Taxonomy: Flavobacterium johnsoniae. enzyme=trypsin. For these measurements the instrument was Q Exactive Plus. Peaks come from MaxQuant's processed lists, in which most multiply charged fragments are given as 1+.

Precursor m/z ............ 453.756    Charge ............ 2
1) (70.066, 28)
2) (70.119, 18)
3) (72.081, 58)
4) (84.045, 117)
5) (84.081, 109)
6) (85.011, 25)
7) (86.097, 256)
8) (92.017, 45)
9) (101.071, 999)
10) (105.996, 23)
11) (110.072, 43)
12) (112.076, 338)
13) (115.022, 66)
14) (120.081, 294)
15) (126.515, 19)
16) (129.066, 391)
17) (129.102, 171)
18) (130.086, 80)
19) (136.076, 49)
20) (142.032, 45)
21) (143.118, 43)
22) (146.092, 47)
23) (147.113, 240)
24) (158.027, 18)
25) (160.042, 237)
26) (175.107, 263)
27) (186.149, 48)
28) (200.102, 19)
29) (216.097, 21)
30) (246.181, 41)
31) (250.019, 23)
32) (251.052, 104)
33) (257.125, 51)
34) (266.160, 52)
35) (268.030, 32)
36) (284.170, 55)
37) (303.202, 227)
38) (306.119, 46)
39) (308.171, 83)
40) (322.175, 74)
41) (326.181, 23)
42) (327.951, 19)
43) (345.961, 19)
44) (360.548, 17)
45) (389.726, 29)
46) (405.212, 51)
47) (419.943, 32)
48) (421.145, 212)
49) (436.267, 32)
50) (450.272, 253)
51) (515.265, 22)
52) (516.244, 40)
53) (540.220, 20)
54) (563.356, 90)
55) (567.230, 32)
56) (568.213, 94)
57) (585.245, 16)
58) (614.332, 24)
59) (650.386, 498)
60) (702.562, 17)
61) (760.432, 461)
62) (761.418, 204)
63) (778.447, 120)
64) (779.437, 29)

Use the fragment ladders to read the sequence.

A neutral mass of 905.497 Da follows from the precursor at m/z 453.756 with charge 2+.

y fragments, read from the C-terminus, starting with one water and one proton (19.018):
y1 147.113: +128.095 = K
y2 246.181: +99.068 = V
y3 303.202: +57.021 = G
y4 450.272: +147.070 = F
y5 563.356: +113.084 = L/I
y6 650.386: +87.030 = S
y7 778.447: +128.061 = Q
What is left from the last y ion to MH+: 128.06 = perhaps Q, or A + G (order unknown)

From a start of one proton (1.007), the b ions read from the N-terminal end:
b(n) 129.066: +128.059 = perhaps Q, or A + G (order unknown)
b(n) 257.125: +128.059 = Q

Together the steps give [gap 128.059]QSLFGVK, with each open stretch written as its mass. Read L as L or I.

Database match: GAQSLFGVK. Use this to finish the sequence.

Gap 128.059 -> GA (128.059)
Calculated mass 905.497 Da; observed 905.497 Da.

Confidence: 0.99
Matched peaks: 101.07: a2, 650.39: y6, 760.43: y7-H2O, 129.07: b2, 120.08: imm F, 86.10: imm L/I, 450.27: y4, 147.11: y1, 303.20: y3, 761.42: y7-NH3, 129.10: y1-H2O, 778.45: y7, 84.05: imm Q-NH3, 84.08: imm K-NH3, 563.36: y5, 130.09: y1-NH3, 72.08: imm V, 405.21: internal SLFG, 257.13: b3, 246.18: y2, 389.73: y7++, 216.10: internal QS, 200.10: internal AQ